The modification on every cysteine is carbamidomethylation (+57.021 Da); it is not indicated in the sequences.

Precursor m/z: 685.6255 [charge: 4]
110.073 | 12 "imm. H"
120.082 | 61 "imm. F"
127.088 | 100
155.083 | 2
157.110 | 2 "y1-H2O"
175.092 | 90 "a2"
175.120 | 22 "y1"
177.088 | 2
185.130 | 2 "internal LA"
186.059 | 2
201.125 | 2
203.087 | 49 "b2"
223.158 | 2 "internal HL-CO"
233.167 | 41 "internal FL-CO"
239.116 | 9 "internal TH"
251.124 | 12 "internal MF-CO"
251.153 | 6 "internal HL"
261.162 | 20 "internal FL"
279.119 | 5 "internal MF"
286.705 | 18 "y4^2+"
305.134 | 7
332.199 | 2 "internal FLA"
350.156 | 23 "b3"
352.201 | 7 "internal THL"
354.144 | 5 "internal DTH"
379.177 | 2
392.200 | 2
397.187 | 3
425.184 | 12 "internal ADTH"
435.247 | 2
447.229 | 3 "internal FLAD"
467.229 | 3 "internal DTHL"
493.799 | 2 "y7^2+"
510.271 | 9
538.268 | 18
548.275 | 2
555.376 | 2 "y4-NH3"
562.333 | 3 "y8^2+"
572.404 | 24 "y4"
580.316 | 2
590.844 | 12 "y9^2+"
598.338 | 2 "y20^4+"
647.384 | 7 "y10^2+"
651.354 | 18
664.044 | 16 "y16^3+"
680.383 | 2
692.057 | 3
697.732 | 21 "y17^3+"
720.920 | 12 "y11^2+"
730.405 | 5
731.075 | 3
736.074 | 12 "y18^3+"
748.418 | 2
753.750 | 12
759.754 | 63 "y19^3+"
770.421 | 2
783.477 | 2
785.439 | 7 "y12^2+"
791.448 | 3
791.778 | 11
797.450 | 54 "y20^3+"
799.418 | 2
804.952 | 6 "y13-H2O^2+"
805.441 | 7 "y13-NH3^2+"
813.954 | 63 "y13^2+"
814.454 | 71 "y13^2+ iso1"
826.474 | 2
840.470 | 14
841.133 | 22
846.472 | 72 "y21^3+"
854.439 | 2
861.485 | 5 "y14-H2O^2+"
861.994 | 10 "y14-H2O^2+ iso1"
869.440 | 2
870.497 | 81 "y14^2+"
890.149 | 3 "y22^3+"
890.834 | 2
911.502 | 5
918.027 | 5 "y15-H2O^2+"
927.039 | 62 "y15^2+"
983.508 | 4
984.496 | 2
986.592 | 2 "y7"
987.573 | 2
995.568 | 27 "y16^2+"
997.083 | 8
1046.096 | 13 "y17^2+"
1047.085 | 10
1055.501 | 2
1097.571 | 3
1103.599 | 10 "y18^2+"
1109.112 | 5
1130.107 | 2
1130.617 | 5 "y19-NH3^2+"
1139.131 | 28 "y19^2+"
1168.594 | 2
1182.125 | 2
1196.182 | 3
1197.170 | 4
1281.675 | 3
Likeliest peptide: AMFLADTHLLGEFLGHWLDKLRR (almost certain)
Mods: none
Chemical formula: C127H195N35O31S
Calculated mass: 2738.4479 Da
Precursor mass error: +9.1 ppm
Matched intensity: 78%
Protein's organism: Homo sapiens

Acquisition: organism=Homo sapiens. Peptides were generated by digestion with trypsin. Frag. method: HCD.